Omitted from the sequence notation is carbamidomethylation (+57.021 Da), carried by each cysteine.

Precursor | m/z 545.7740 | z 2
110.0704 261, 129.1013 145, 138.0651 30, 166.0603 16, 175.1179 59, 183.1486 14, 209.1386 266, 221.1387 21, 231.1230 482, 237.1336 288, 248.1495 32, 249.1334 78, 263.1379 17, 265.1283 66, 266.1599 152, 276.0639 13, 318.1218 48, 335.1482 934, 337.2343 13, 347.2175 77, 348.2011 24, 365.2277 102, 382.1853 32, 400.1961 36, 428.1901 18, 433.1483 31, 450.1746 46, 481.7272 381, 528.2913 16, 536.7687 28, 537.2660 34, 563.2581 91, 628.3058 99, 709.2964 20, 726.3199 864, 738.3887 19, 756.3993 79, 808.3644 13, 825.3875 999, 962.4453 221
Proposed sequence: KHVYLDCR, high, 99%
Modified residues: only the fixed ones
Chemical formula: C47H75N15O13S
Theoretical neutral mass: 1089.5389 Da
Precursor mass error: -5.0 ppm
Matched intensity: 85%
Cleavages seen: 7 of 7
Organism: Flavobacterium johnsoniae
Measured neutral mass: 1089.533 Da
Peak labels:
| m/z | ion |
|---|---|
| 825.3875 | y6 |
| 335.1482 | y2 |
| 726.3199 | y5 |
| 481.7272 | y7^2+ |
| 237.1336 | HV internal |
| 209.1386 | HV-28 internal |
| 110.0704 | immonium H |
| 962.4453 | y7 |
| 266.1599 | b2 |
| 365.2277 | b3 |
| 563.2581 | y4 |
| 756.3993 | b6 |
| 249.1334 | b2-17 |
| 347.2175 | b3-18 |
| 175.1179 | y1 |
| 318.1218 | y2-17 |
| 450.1746 | y3 |
| 400.1961 | HVY internal |
| 537.2660 | parent-17^2+ |
| 248.1495 | b2-18 |
| 433.1483 | y3-17 |
| 536.7687 | parent-18^2+ |
| 348.2011 | b3-17 |
| 709.2964 | y5-17 |
| 738.3887 | b6-18 |
| 263.1379 | VY internal |
| 528.2913 | b4 |
| 808.3644 | y6-17 |
| 337.2343 | a3 |
| 276.0639 | DC internal |

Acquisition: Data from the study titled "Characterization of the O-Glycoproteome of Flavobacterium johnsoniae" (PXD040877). Sample organism: Flavobacterium johnsoniae UW101. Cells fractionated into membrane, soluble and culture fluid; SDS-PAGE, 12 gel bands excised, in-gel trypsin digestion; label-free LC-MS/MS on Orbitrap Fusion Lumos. Recorded for this sample: strain: UW101; material: soluble fraction; extract: SDS-PAGE gel bands, trypsin digest. Digestion of the proteins employed trypsin. Instrument used: Orbitrap Fusion Lumos.